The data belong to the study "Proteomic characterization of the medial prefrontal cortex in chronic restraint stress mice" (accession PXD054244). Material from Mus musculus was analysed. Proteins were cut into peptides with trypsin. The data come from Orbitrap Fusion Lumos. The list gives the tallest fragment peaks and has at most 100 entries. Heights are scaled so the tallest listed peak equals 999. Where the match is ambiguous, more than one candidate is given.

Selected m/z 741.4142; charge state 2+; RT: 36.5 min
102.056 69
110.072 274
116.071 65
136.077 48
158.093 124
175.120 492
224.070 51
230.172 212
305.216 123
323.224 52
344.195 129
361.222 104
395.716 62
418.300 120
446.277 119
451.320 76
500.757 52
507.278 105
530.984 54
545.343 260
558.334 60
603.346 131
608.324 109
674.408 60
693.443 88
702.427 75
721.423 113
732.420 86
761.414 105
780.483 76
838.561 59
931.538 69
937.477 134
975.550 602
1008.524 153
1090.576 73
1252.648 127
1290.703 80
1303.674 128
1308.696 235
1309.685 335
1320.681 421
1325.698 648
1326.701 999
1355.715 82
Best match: (+304.21)-SDTLSEAISVR (confidence 99%)
Calculated mass: 1480.8058 Da; Mass error: +5.4 ppm; Matched intensity: 34%; Bonds covered: 8 of 10; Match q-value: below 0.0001; Precursor neutral mass: 1480.814 Da
Peak assignments: 102.056 -> E immonium, 158.093 -> y1-NH3, 175.120 -> y1, 305.216 -> tag ion, 344.195 -> y3-NH3, 361.222 -> y3, 507.278 -> b2, 545.343 -> y5, 608.324 -> b3, 761.414 -> y7, 937.477 -> b6, 975.550 -> y9, 1008.524 -> b7, 1090.576 -> y10